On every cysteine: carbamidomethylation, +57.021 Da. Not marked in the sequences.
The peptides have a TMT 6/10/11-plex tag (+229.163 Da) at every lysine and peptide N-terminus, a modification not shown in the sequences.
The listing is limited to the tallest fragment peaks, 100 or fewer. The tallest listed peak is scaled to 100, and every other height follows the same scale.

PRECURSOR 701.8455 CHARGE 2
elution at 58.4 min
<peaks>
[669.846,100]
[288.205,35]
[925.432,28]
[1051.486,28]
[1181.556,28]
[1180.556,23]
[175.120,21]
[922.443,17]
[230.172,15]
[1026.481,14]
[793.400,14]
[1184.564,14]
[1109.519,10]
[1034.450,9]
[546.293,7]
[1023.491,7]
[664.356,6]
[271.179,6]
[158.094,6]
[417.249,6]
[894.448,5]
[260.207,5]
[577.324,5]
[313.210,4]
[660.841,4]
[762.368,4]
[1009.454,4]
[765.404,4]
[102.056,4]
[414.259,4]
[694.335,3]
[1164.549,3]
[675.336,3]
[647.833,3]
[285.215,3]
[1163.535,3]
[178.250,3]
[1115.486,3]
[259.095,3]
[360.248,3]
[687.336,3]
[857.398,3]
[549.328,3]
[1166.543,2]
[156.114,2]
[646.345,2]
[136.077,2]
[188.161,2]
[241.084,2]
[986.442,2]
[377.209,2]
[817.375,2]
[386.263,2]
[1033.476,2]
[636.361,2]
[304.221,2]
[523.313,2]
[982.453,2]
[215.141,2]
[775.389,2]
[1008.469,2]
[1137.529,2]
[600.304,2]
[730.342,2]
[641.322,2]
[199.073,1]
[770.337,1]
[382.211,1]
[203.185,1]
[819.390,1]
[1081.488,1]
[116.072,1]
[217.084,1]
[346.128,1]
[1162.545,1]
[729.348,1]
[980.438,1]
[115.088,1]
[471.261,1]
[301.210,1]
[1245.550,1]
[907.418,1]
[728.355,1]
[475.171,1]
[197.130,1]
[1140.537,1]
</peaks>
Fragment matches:
- y(1)+ +R, 175.12
- y(2)+ +I, 288.21
- y(3)+ +E, 417.25
- y(4)+ +E, 546.29
- y(5)+ +E, 675.34
- y(6)+ +S, 762.37
- y(7)+ +Y, 925.43
- y(8)+ +T, 1026.48
- b(1)+ +M[+15.9949], 377.21
- b(3)+ +TY, 641.32
- b(4)+ +S, 728.36
- b(5)+ +E, 857.40
- b(6)+ +E, 986.44
- b(7)+ +E, 1115.49
- y(1)-NH3+, 158.09
- y(2)-NH3+, 271.18
- y(7)-H2O+, 907.42
- y(8)-H2O+, 1008.47
- y(8)-NH3+, 1009.45
- b(2)-CH4SO+, 414.26
- b(3)-CH4SO+, 577.32
- b(4)-CH4SO+, 664.36
- b(5)-CH4SO+, 793.40
- b(6)-CH4SO+, 922.44
- b(7)-CH4SO+, 1051.49
- p-CH4SO++, 669.85
- int SEE, 346.13
- int SEEE, 475.17
- E immonium, 102.06
- Y immonium, 136.08
- intact tag, 230.17
Proposed peptides:
- M[+15.9949]TYSEEEIR (99%)
Mods: oxidation on M1
Chemical formula: C56[13C]4H96N13[15N]O22S
Monoisotopic mass: 1401.6649 Da
Bond coverage: 8 of 8
From protein: 3-isopropylmalate dehydrogenase (leuB, Q24XT2)
Protein positions: 158-166
Species: Desulfitobacterium hafniense
Neutral mass: 1401.676 Da
Residues the ladder does not order: none

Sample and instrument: Species: Desulfitobacterium hafniense DCB-2. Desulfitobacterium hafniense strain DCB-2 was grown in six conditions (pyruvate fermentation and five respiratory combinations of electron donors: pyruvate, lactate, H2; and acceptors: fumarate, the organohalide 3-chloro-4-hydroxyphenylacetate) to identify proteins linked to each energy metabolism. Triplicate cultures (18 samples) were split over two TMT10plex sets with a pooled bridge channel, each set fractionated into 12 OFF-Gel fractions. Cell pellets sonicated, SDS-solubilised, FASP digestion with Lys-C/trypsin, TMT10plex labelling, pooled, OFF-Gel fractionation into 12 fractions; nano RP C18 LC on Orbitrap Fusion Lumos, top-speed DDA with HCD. Cleavage enzyme: trypsin. The mass spectrometer used was Orbitrap Fusion Lumos, with HCD as the fragmentation method.